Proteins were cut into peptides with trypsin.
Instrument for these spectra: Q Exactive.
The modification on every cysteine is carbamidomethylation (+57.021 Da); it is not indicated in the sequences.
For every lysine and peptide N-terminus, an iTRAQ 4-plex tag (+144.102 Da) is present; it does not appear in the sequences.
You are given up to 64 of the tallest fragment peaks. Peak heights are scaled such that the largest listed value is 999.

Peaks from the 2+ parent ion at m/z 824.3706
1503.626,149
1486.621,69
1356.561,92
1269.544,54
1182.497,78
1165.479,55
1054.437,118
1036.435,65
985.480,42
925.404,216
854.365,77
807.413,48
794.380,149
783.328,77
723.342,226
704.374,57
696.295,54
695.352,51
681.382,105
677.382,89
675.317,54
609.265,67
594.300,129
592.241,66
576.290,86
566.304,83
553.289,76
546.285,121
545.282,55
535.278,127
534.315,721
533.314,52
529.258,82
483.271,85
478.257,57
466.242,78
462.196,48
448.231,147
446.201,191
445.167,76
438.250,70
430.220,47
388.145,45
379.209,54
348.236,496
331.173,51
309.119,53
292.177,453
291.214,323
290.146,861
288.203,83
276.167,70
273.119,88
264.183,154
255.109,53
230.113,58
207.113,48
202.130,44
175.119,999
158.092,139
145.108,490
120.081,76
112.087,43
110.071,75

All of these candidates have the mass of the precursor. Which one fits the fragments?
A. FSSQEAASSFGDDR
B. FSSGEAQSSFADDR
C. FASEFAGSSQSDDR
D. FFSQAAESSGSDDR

FSSQEAASSFGDDR (A).

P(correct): 99%
What each peak is:
y1 175.119
y2 290.146
intact tag 145.108
b1 292.177
b5 723.342
y9 925.404
a1 264.183
b6 794.380
b3-H2O 448.231
y1-NH3 158.092
b4 594.300
y10 1054.437
y13 1356.561
y2-NH3 273.119
b4-H2O 576.290
a4 566.304
b3 466.242
y11 1182.497
y7 783.328
y8 854.365
imm F 120.081
y4-NH3 445.167
a3 438.250
y5 609.265
y5-NH3 592.241
y10-H2O 1036.435
int AAS 230.113
y11-NH3 1165.479
y6 696.295
b2 379.209
y12 1269.544
a5 695.352
y4 462.196
y3-NH3 388.145
imm R-NH3 112.087